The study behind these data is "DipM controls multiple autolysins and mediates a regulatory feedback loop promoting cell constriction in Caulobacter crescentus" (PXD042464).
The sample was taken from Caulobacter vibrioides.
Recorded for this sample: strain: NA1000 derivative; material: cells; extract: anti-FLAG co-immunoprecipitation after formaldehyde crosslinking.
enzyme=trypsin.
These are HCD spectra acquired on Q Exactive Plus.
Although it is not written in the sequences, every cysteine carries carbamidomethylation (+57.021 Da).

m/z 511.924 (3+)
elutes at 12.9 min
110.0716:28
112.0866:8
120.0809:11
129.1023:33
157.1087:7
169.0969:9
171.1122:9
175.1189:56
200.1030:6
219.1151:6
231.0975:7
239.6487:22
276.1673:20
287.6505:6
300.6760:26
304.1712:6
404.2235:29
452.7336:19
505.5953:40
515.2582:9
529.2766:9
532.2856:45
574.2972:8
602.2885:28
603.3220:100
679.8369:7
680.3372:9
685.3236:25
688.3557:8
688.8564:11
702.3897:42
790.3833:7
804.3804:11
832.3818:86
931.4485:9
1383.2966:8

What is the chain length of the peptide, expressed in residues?
Peptide length = 14 residues.

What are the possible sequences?
SARDTATEVAQQTR (confident)

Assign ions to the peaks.
y5 603.32
b8 832.38
y1 175.12
y4 532.29
y6 702.39
y3 404.22
b6 602.29
b7-H2O 685.32
y2 276.17
y12²⁺ iso1 688.86
a8 804.38
b9 931.45
b13²⁺ 680.34
internal-VA 171.11
y4-NH3 515.26
a6 574.30
immonium R-NH3 112.09
y12²⁺ 688.36
y1-H2O 157.11
y12-NH3²⁺ 679.84
internal-TE 231.10
internal-AQ 200.10

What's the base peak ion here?
The signal at m/z 603.3220 is annotated y5: the last 5 residues (AQQTR), charge 1+.

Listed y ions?
y1, y2, y3, y4, y5, y6 and y12.